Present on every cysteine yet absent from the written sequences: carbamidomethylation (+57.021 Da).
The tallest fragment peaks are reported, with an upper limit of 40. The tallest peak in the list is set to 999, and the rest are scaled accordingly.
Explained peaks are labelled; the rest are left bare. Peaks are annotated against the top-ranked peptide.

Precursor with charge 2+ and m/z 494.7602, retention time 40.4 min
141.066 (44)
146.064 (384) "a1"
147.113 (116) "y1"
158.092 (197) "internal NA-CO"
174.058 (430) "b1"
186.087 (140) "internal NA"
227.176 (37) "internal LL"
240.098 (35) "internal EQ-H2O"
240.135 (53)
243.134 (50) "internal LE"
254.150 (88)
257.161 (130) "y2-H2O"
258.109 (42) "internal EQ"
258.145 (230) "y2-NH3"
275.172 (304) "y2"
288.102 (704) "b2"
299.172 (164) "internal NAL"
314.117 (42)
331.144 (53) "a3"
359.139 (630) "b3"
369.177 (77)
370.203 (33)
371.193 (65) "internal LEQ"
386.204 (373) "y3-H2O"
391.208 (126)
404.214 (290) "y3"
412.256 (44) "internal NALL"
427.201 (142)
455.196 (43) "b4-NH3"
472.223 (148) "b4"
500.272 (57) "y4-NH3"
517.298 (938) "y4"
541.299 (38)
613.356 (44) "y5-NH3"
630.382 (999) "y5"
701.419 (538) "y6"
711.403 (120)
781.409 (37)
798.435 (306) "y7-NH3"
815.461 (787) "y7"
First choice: (+42.01)-MNALLEQK
Probability: 99%
Mods: acetylation on the N-terminus | Chemical formula: C42H73N11O14S | Calculated mass: 987.5059 Da | Explained intensity: 91% | Bond coverage: 7 of 7 | Protein's organism: Homo sapiens | Order not fixed by the main ion series: none

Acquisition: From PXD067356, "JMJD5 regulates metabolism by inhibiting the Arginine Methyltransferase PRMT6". The study covers Homo sapiens and Mus musculus. Sample conditions: genotype: JMJD5 catalytically dead mutant. The proteins were cleaved with trypsin. Instrument used: Orbitrap Fusion Lumos. Fragmentation used: HCD.